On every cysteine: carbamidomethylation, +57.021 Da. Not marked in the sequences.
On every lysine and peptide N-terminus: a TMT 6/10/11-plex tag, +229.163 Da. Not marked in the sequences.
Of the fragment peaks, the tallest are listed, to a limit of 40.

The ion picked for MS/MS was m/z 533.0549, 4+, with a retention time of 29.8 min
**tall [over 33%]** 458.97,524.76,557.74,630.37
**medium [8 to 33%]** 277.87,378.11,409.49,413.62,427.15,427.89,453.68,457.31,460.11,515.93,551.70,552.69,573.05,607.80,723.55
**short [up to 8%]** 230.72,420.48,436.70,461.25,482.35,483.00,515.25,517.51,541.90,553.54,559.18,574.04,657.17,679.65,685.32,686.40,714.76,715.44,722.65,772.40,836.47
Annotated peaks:
ion	m/z
y4^2	230.72
y5^2	409.49
y6^2	458.97
y7^2	515.25
y8^2	573.05
y10^2	679.65
y10^3	453.68
b2	457.31
b3^2	277.87
b4	685.32
b5	772.40
b9^2	607.80
b8-H2O^2	541.90
Possible sequences:
1. NIPMSVNDIVKPGMR: 0.99
Mods: only the fixed ones | Monoisotopic mass: 2128.1902 Da | Mass error: +0.1 ppm | Explained intensity: 30% | Bond coverage: 9 of 14 | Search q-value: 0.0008 | Taxon: Homo sapiens | Observed mass: 2128.190 Da | Order not fixed by the main ion series: N1-I2, V6-N7, P12-R15

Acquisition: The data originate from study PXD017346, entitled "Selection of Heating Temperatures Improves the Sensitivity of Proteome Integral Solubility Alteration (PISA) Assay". Organism of origin: Homo sapiens. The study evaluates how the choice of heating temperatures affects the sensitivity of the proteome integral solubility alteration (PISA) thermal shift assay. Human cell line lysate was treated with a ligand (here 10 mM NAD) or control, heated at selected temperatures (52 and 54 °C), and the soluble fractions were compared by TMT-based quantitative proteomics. Digest: trypsin. Measured on Orbitrap Fusion (CID). The fragment scans are low resolution (about ±0.5 m/z).